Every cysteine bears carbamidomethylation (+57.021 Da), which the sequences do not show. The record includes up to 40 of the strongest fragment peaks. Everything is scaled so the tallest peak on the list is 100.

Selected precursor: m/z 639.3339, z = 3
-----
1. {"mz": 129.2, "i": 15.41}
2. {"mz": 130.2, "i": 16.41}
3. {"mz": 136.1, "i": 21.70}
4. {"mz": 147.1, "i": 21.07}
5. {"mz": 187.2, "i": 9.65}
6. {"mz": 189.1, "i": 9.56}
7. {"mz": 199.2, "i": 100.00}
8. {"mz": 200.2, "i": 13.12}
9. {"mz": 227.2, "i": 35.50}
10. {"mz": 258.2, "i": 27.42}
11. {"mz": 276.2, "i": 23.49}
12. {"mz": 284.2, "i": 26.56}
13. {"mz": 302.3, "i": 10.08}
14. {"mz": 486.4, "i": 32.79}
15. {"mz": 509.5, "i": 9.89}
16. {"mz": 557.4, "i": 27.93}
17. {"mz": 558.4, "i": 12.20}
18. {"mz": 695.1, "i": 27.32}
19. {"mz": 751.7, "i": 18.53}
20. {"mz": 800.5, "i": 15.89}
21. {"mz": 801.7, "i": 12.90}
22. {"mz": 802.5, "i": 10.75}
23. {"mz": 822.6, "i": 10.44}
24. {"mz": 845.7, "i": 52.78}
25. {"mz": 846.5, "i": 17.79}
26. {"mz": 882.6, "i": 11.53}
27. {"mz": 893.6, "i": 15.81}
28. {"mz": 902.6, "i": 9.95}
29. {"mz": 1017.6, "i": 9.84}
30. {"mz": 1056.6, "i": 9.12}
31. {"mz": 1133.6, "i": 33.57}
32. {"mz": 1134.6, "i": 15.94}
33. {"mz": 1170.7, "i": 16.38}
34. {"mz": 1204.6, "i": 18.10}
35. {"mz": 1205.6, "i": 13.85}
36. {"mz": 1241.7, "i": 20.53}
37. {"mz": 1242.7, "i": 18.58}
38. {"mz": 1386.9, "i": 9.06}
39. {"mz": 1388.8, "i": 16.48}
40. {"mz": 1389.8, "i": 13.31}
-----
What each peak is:
- 129.2: y1-H2O
- 130.2: y1-NH3
- 136.1: Imm-Y
- 147.1: y1
- 199.2: a2
- 227.2: b2
- 258.2: y2-H2O
- 276.2: y2
- 486.4: y4
- 557.4: y5
- 558.4: y5 isotope
- 695.1: y13++
- 751.7: y14++
- 822.6: y8
- 845.7: y16++
- 893.6: y9 or y17-NH3++
- 1056.6: y10
- 1133.6: b11-H2O
- 1134.6: b11-H2O isotope
- 1170.7: y11
- 1241.7: y12
- 1242.7: y12 isotope
- 1388.8: y13
- 1389.8: y13 isotope
Peptide: LLSTLFANYAGADAPIEK and a sodium ion in place of a proton (+21.982 Da), position not fixed by the fragments, probability 0.90
Protein: Myosin-7 (MYH7, P12883)

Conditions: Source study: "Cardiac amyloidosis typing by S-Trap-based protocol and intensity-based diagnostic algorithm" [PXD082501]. The sample was sourced from Homo sapiens. The protein sample was treated with trypsin for digestion. Run on Orbitrap Fusion, fragmented with HCD. MS2 resolution: low (0.5 m/z tolerance).